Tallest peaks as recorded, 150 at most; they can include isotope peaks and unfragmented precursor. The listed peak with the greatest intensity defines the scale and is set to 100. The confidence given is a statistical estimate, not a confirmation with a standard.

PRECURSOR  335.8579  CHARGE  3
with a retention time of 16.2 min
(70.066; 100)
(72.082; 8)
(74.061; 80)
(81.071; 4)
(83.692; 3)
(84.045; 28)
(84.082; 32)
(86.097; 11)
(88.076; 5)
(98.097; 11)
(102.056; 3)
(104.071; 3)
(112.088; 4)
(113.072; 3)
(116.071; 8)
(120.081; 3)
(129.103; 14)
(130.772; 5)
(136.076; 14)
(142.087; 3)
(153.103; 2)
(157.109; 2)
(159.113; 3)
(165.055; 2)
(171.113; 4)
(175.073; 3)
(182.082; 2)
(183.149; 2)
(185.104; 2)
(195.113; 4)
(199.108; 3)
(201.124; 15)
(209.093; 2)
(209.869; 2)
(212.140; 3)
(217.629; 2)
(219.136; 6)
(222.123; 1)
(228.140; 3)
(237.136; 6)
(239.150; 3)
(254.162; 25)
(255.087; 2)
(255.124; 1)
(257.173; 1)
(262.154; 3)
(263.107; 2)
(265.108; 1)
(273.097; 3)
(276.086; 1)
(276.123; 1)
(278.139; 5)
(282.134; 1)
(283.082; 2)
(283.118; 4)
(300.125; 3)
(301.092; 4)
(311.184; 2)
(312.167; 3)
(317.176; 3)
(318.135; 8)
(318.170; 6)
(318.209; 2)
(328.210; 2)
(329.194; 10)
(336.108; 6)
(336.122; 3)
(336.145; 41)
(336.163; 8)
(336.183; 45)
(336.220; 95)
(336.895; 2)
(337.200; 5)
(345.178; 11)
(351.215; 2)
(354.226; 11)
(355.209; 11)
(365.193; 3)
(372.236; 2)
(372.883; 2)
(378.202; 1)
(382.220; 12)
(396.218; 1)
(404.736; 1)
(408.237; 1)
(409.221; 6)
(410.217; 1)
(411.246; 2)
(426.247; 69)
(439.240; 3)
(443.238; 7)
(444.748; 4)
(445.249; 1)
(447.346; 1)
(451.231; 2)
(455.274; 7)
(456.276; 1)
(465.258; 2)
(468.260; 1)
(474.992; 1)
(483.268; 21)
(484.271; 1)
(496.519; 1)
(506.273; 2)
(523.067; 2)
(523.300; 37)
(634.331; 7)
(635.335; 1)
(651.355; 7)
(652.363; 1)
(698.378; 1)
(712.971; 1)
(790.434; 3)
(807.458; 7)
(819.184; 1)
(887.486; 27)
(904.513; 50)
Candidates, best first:
1. TPRQPPRGP (99%)
Calculated mass: 1004.5516 Da; Precursor mass error: +0.3 ppm; Protein: F-box/LRR-repeat protein 6 (FBXL6, Q8N531); Residues: 67-75; Precursor neutral mass: 1004.552 Da
Annotation:
116.071  y1
329.194  y3
426.247  y4
523.300  y5
262.154  y5^2
651.355  y6
807.458  y7
904.513  y8
199.108  b2
355.209  b3
483.268  b4
311.184  y3-18
312.167  y3-17
409.221  y4-17
506.273  y5-17
634.331  y6-17
790.434  y7-17
887.486  y8-17
465.258  b4-18
408.237  b7-18^2
74.061  a1
171.113  a2
455.274  a4
195.113  int(PP)
254.162  int(PR)
351.215  int(PPR)
382.220  int(PRQ)
70.066  Imm-P
84.045  Imm-Q-17
112.088  Imm-R-17
456.276  a4 M+1
484.271  b4 M+1
635.335  y6-17 M+1
652.363  y6 M+1

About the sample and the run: The material is from Homo sapiens. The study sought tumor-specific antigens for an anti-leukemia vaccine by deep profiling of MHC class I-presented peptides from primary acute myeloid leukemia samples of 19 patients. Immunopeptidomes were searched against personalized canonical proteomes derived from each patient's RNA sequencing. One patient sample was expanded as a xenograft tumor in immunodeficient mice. Recorded for this sample: material: leukemic blasts; clinical group: acute myeloid leukemia; extract: MHC class I peptides. Keep in mind that nobody digested this sample with a protease before measuring it. Instrument | Q Exactive HF.